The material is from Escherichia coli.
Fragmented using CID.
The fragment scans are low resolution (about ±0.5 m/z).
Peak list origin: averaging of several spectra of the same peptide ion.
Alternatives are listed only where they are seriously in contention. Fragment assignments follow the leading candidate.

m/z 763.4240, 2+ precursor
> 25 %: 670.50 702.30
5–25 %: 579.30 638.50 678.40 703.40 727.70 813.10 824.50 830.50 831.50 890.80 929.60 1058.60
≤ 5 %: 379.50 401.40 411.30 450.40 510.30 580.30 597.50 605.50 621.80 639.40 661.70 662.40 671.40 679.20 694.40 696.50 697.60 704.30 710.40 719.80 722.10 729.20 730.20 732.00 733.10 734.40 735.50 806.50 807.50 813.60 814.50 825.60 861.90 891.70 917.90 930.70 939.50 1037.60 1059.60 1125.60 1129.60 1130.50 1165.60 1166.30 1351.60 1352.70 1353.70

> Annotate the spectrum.
y6 702.30 | y7 830.50 | y8 929.60 | y9 1058.60 | y10 1129.60 | y12^2 670.50 | b6 597.50 | b7 696.50 | b8 824.50 | b11 1125.60 | y7-NH3 813.60 | b6-H2O 579.30 | b7-H2O 678.40 | b8-H2O 806.50 | b6-H2O isotope 580.30 | b7 isotope 697.60 | y6 isotope 703.40 | y7-NH3 isotope 814.50 | b8 isotope 825.60 | y7 isotope 831.50 | y8 isotope 930.70 | y9 isotope 1059.60 | y10 isotope 1130.50

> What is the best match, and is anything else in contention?
- SVPLAEVQPGM(+15.99)LLR - firm, 99%